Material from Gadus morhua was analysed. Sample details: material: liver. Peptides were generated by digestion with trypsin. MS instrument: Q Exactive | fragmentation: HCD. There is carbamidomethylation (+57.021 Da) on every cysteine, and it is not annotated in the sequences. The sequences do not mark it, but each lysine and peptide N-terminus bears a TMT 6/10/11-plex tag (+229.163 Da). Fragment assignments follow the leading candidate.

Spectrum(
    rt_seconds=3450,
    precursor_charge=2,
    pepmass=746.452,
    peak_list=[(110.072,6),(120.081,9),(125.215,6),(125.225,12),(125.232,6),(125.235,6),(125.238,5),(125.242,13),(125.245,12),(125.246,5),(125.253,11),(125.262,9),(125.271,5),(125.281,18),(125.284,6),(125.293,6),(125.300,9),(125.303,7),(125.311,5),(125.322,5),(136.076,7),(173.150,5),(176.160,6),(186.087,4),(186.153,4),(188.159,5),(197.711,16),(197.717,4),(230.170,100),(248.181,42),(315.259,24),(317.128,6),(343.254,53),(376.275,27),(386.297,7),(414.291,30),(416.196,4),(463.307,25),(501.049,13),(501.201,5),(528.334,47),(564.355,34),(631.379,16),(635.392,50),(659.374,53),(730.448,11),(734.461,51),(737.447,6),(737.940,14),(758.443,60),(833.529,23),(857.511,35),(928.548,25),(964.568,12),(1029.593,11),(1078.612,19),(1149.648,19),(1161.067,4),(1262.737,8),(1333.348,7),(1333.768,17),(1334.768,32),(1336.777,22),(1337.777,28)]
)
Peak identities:
mz,ion
376.28,y1
463.31,y2
564.36,y3
635.39,y4
734.46,y5
833.53,y6
964.57,y7
1078.61,y8
1149.65,y9
343.25,b1
414.29,b2
528.33,b3
659.37,b4
758.44,b5
857.51,b6
928.55,b7
1029.59,b8
315.26,a1
386.30,a2
631.38,a4
730.45,a5
737.45,precursor-H2O²⁺
737.94,precursor-NH3²⁺
186.09,int AN
317.13,int ANM
416.20,int ANMV
230.17,whole tag
Call: LANMVVATSK
Certainty: firm, 99%
Mods: only the fixed ones | Cleavages seen: 9 of 9 | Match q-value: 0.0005 | Taxon: Gadus morhua | Order taken from the database: none